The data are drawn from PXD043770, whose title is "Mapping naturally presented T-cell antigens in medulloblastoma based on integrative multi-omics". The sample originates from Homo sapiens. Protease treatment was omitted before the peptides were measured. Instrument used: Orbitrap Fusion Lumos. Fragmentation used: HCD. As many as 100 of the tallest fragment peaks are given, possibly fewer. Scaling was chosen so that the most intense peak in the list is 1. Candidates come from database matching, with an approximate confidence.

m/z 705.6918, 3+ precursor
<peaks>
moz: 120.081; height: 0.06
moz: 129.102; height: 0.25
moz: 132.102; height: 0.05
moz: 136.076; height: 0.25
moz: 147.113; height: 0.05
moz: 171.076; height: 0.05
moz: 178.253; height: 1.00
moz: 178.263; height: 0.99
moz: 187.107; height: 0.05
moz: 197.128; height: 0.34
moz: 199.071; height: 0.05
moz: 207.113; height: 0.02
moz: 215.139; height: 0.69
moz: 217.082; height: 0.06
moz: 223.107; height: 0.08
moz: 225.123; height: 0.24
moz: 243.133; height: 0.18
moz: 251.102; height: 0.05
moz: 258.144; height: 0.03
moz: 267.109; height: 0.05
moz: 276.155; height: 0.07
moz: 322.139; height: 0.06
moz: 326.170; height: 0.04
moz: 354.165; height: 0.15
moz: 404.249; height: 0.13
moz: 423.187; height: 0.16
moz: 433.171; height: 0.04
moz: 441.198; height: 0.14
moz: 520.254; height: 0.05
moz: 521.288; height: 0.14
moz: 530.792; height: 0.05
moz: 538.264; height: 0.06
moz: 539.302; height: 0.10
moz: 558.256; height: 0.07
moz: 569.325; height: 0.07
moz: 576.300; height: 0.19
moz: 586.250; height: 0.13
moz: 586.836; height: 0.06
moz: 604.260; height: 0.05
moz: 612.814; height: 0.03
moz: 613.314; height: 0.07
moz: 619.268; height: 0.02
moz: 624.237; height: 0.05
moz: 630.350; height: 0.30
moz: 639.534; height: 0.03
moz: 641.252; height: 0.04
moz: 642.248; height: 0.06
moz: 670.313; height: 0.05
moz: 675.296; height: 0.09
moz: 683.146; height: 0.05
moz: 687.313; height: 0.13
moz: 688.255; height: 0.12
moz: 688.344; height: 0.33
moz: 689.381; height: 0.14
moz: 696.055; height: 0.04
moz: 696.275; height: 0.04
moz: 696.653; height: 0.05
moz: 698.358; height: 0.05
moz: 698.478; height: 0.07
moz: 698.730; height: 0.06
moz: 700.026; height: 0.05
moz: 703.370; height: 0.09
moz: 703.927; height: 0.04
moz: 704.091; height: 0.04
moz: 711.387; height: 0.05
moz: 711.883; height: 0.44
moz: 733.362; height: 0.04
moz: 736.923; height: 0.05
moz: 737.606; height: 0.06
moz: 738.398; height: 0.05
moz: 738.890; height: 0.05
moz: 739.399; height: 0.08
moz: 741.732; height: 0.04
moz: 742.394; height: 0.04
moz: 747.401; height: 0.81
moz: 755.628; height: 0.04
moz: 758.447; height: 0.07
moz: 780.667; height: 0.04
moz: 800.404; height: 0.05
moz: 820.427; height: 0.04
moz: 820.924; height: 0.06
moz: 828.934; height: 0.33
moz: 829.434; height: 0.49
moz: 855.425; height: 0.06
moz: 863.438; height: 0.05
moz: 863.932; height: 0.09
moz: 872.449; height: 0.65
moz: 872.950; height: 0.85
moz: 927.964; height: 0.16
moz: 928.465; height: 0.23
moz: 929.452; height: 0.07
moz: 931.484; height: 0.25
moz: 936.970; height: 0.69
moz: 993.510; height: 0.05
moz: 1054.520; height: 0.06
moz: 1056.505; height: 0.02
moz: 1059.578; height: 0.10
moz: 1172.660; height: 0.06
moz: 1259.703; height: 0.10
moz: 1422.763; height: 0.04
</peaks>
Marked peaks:
129.10  y1-H2O
136.08  Y immonium
147.11  y1
199.07  int(ES-H2O)
215.14  a2
217.08  int(ES)
223.11  int(SY-CO)
225.12  b2-H2O
243.13  b2
251.10  int(SY)
258.14  y2-H2O
276.16  y2
322.14  int(SYA)
354.17  b3-H2O
404.25  y3
441.20  b4-H2O
521.29  y9-H2O++
576.30  y5
586.84  y10++
604.26  b5-H2O
630.35  y11++
675.30  b6-H2O
689.38  y6
703.37  y12-NH3++
711.88  y12++
738.40  y13-H2O++
738.89  y13-NH3++
747.40  y13++
820.43  y14-NH3++
820.92  y14-NH3++ isotope
828.93  y14++
829.43  y14++ isotope
863.44  y15-H2O++
863.93  y15-NH3++
872.45  y15++
872.95  y15++ isotope
927.96  y16-H2O++
928.47  y16-NH3++
931.48  y8
936.97  y16++
993.51  y17++
1059.58  y9
1172.66  y10
1259.70  y11
1422.76  y12
Match: ELESYAYSLKNQIGDKEK
Conf.: very high
PTMs: none
Formula: C93H147N23O33
Theoretical neutral mass: 2114.0532 Da
Matched intensity: 62%
Protein: Endoplasmic reticulum chaperone BiP (HSPA5, P11021)
Species: Homo sapiens
Precursor neutral mass: 2114.054 Da
Residues whose order the peaks leave open: N11-Q12, G14-D15